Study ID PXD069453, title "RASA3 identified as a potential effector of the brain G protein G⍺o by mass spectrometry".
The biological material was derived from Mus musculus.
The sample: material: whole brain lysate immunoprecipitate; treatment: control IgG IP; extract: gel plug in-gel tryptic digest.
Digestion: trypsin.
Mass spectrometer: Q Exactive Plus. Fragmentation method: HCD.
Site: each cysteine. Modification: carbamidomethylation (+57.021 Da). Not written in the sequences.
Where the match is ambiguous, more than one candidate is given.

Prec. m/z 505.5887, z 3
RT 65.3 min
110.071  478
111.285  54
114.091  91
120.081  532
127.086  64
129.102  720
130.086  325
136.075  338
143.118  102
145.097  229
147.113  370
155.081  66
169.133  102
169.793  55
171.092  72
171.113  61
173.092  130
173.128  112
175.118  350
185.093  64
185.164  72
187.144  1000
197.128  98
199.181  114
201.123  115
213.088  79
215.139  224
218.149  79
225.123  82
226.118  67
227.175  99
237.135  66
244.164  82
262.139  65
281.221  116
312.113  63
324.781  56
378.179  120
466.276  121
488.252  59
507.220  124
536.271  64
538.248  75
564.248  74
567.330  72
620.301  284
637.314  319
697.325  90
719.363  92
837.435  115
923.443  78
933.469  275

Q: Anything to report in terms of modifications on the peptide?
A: No modifications to list.

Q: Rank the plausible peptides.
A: {"TLETHDVVIECAK": 0.99}

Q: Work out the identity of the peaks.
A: 110.07 is H immonium, 129.10 is y1-H2O, 130.09 is y1-NH3, 147.11 is y1, 187.14 is a2, 197.13 is b2-H2O, 201.12 is y2-NH3, 215.14 is b2, 218.15 is y2, 378.18 is y3, 507.22 is y4, 620.30 is y5, 933.47 is y8

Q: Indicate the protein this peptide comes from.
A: Hamartin (Tsc1, Q9EP53), residues 249 to 261.

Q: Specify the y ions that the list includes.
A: y1, y2, y3, y4, y5 and y8.

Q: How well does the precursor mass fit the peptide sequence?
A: Theoretical m/z = 505.5888, thus error = -0.2 ppm.